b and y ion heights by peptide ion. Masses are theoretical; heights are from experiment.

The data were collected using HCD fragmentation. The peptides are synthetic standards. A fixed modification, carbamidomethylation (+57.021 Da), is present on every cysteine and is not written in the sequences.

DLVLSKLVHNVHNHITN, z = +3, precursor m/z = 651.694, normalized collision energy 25
1. 133.0608 / 2146 [y_1]
2. 229.1183 / 6685 [b_2]
3. 234.1084 / 6401 [y_2]
4. 328.1867 / 4666 [b_3]
5. 347.1925 / 598 [y_3]
6. 441.2708 / 798 [b_4]
7. 474.7359 / 845 [y_8^2+]
8. 484.2514 / 290 [y_4]
9. 503.3082 / 1115 [b_9^2+]
10. 528.3028 / 467 [b_5]
11. 543.2654 / 931 [y_9^2+]
12. 560.3297 / 1624 [b_10^2+]
13. 592.7996 / 459 [y_10^2+]
14. 598.2944 / 537 [y_5]
15. 609.8639 / 816 [b_11^2+]
16. 649.3416 / 1305 [y_11^2+]
17. 678.3933 / 552 [b_12^2+]
18. 713.3891 / 1231 [y_12^2+]
19. 735.3533 / 1064 [y_6]
20. 756.9052 / 4927 [y_13^2+]
21. 803.9443 / 4229 [b_14^2+]
22. 813.4471 / 10000 [y_14^2+]
23. 834.4217 / 687 [y_7]
24. 860.4863 / 7417 [b_15^2+]
25. 862.9814 / 5815 [y_15^2+]
26. 868.5502 / 572 [b_8]
27. 911.0101 / 1110 [b_16^2+]
28. 948.4646 / 682 [y_8]

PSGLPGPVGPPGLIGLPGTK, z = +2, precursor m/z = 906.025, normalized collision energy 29
1. 147.1128 / 625 [y_1]
2. 185.0921 / 268 [b_2]
3. 242.1135 / 1356 [b_3]
4. 355.1976 / 1655 [b_4]
5. 402.2347 / 3677 [y_4]
6. 509.2718 / 516 [b_6]
7. 572.3402 / 743 [y_6]
8. 651.8926 / 663 [y_14^2+]
9. 680.4034 / 641 [y_15^2+]
10. 705.3930 / 647 [b_8]
11. 728.9297 / 10000 [y_16^2+]
12. 762.4145 / 635 [b_9]
13. 785.4718 / 425 [y_17^2+]
14. 952.5826 / 334 [y_10]
15. 1049.6354 / 1479 [y_11]
16. 1106.6569 / 1917 [y_12]
17. 1359.7994 / 968 [y_15]
18. 1409.8151 / 970 [b_16]
19. 1456.8522 / 2854 [y_16]

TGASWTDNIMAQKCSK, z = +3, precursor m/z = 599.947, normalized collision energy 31
1. 147.1128 / 911 [y_1]
2. 159.0764 / 10000 [b_2]
3. 230.1135 / 2705 [b_3]
4. 234.1448 / 804 [y_2]
5. 317.1456 / 1003 [b_4]
6. 394.1755 / 2159 [y_3]
7. 426.7069 / 723 [y_7^2+]
8. 483.2490 / 290 [y_8^2+]
9. 522.2704 / 1895 [y_4]
10. 540.2704 / 1076 [y_9^2+]
11. 597.7839 / 1721 [y_10^2+]
12. 648.3077 / 8428 [y_11^2+]
13. 650.3290 / 1667 [y_5]
14. 721.3661 / 4285 [y_6]
15. 741.3474 / 6797 [y_12^2+]
16. 784.8634 / 7573 [y_13^2+]
17. 820.3820 / 3904 [y_14^2+]
18. 848.8927 / 3716 [y_15^2+]
19. 852.4066 / 6558 [y_7]
20. 946.4265 / 251 [b_9]
21. 965.4907 / 1328 [y_8]
22. 1079.5336 / 1455 [y_9]
23. 1194.5605 / 1305 [y_10]
24. 1295.6083 / 1876 [y_11]

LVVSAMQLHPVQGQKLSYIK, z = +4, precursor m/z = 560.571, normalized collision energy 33
1. 147.1128 / 2556 [y_1]
2. 213.1598 / 10000 [b_2]
3. 260.1969 / 867 [y_2]
4. 312.2282 / 500 [b_3]
5. 423.2602 / 487 [y_3]
6. 468.7793 / 283 [y_8^2+]
7. 510.2922 / 1085 [y_4]
8. 532.8086 / 458 [y_9^2+]
9. 590.6625 / 1927 [y_15^3+]
10. 614.3416 / 2778 [y_16^3+]
11. 623.3763 / 1071 [y_5]
12. 630.8691 / 4983 [y_11^2+]
13. 643.3522 / 6182 [y_17^3+]
14. 676.3751 / 2386 [y_18^3+]
15. 699.3986 / 4543 [y_12^2+]
16. 751.4713 / 646 [y_6]
17. 755.9407 / 1912 [y_13^2+]
18. 819.9699 / 2896 [y_14^2+]
19. 885.4902 / 3804 [y_15^2+]
20. 921.0087 / 4922 [y_16^2+]
21. 936.5513 / 1138 [y_8]
22. 964.5248 / 8018 [y_17^2+]
23. 1064.6099 / 445 [y_9]
24. 1163.6783 / 425 [y_10]
25. 1260.7311 / 3894 [y_11]
26. 1397.7899 / 375 [y_12]

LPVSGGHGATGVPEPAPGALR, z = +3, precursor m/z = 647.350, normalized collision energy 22
1. 211.1441 / 76 [b_2]
2. 257.1608 / 127 [y_5^2+]
3. 341.2057 / 1560 [y_7^2+]
4. 388.7061 / 81 [b_9^2+]
5. 439.2299 / 124 [b_10^2+]
6. 454.2534 / 10000 [y_9^2+]
7. 467.7407 / 1471 [b_11^2+]
8. 503.7876 / 594 [y_10^2+]
9. 513.3143 / 729 [y_5]
10. 517.2749 / 4595 [b_12^2+]
11. 565.8013 / 101 [b_13^2+]
12. 630.3226 / 1670 [b_14^2+]
13. 681.4042 / 4060 [y_7]
14. 714.3675 / 253 [b_16^2+]
15. 776.4050 / 95 [b_9]
16. 810.4468 / 271 [y_8]
17. 815.9185 / 279 [y_18^2+]
18. 865.4526 / 543 [y_19^2+]
19. 907.4996 / 4810 [y_9]
20. 913.9790 / 138 [y_20^2+]
21. 934.4741 / 474 [b_11]
22. 1033.5425 / 6030 [b_12]
23. 1259.6378 / 586 [b_14]

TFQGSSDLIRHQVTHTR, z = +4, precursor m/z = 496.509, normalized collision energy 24
1. 175.1190 / 207 [y_1]
2. 249.1234 / 2238 [b_2]
3. 377.1819 / 476 [b_3]
4. 413.2256 / 235 [y_3]
5. 490.5880 / 1971 [b_13^3+]
6. 514.2732 / 270 [y_4]
7. 517.2780 / 499 [y_13^3+]
8. 517.7838 / 195 [y_8^2+]
9. 524.2706 / 271 [b_14^3+]
10. 536.2852 / 7290 [y_14^3+]
11. 553.2855 / 355 [b_10^2+]
12. 578.9713 / 10000 [y_15^3+]
13. 613.3416 / 373 [y_5]
14. 627.9941 / 847 [y_16^3+]
15. 685.8442 / 188 [b_12^2+]
16. 775.4133 / 386 [y_13^2+]
17. 803.9241 / 385 [y_14^2+]
18. 949.4625 / 194 [b_9]

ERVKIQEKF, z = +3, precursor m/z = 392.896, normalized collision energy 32
1. 166.0863 / 6426 [y_1]
2. 286.1510 / 3369 [b_2]
3. 294.1812 / 2747 [y_2]
4. 313.7029 / 1750 [b_5^2+]
5. 377.7321 / 594 [b_6^2+]
6. 385.2194 / 2041 [b_3]
7. 396.7343 / 191 [y_6^2+]
8. 423.2238 / 840 [y_3]
9. 442.2534 / 1565 [b_7^2+]
10. 446.2686 / 244 [y_7^2+]
11. 506.3009 / 2927 [b_8^2+]
12. 513.3143 / 10000 [b_4]
13. 551.2824 / 1239 [y_4]
14. 626.3984 / 1360 [b_5]
15. 664.3665 / 753 [y_5]
16. 754.4570 / 2168 [b_6]
17. 883.4996 / 1968 [b_7]

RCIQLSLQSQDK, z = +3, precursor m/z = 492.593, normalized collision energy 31
1. 147.1128 / 1078 [y_1]
2. 159.0732 / 54 [b_2^2+]
3. 215.6152 / 223 [b_3^2+]
4. 239.1188 / 56 [y_4^2+]
5. 262.1397 / 1348 [y_2]
6. 279.6445 / 2424 [b_4^2+]
7. 303.1481 / 214 [y_5^2+]
8. 317.1390 / 1028 [b_2]
9. 336.1865 / 438 [b_5^2+]
10. 359.6901 / 390 [y_6^2+]
11. 379.7025 / 1191 [b_6^2+]
12. 390.1983 / 709 [y_3]
13. 430.2231 / 4812 [b_3]
14. 436.2446 / 162 [b_7^2+]
15. 459.7482 / 50 [y_8^2+]
16. 477.2303 / 5498 [y_4]
17. 543.7899 / 138 [b_9^2+]
18. 558.2817 / 10000 [b_4]
19. 605.2889 / 4885 [y_5]
20. 671.3657 / 3354 [b_5]
21. 718.3730 / 3884 [y_6]
22. 758.3978 / 2632 [b_6]
23. 805.4050 / 4507 [y_7]
24. 871.4818 / 521 [b_7]
25. 918.4891 / 1176 [y_8]
26. 999.5404 / 40 [b_8]

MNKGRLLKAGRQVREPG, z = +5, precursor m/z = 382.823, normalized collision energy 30
1. 173.0921 / 2571 [y_2]
2. 246.0907 / 358 [b_2]
3. 294.1577 / 426 [b_5^2+]
4. 300.1666 / 496 [y_8^3+]
5. 338.2077 / 263 [b_9^3+]
6. 350.6998 / 238 [b_6^2+]
7. 407.2418 / 510 [b_7^2+]
8. 409.2485 / 287 [b_11^3+]
9. 421.2356 / 377 [y_7^2+]
10. 449.7463 / 3674 [y_8^2+]
11. 458.2358 / 674 [y_4]
12. 485.2649 / 10000 [y_9^2+]
13. 512.9742 / 8271 [y_14^3+]
14. 549.3123 / 3196 [y_10^2+]
15. 555.6725 / 3931 [y_15^3+]
16. 557.3042 / 340 [y_5]
17. 605.8544 / 809 [y_11^2+]
18. 662.3964 / 594 [y_12^2+]
19. 685.3628 / 638 [y_6]

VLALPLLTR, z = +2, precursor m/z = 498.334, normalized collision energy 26
1. 175.1190 / 968 [y_1]
2. 213.1598 / 3479 [b_2]
3. 284.1969 / 4988 [b_3]
4. 300.1974 / 589 [y_5^2+]
5. 356.7394 / 366 [y_6^2+]
6. 397.2809 / 696 [b_4]
7. 599.3875 / 10000 [y_5]
8. 712.4716 / 1803 [y_6]
9. 783.5087 / 9150 [y_7]
10. 896.5928 / 699 [y_8]

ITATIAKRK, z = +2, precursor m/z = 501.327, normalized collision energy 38
1. 147.1128 / 8979 [y_1]
2. 215.1390 / 5132 [b_2]
3. 394.2610 / 2515 [y_7^2+]
4. 502.3460 / 4702 [y_4]
5. 615.4301 / 3584 [y_5]
6. 716.4777 / 6729 [y_6]
7. 787.5148 / 10000 [y_7]
8. 888.5625 / 7412 [y_8]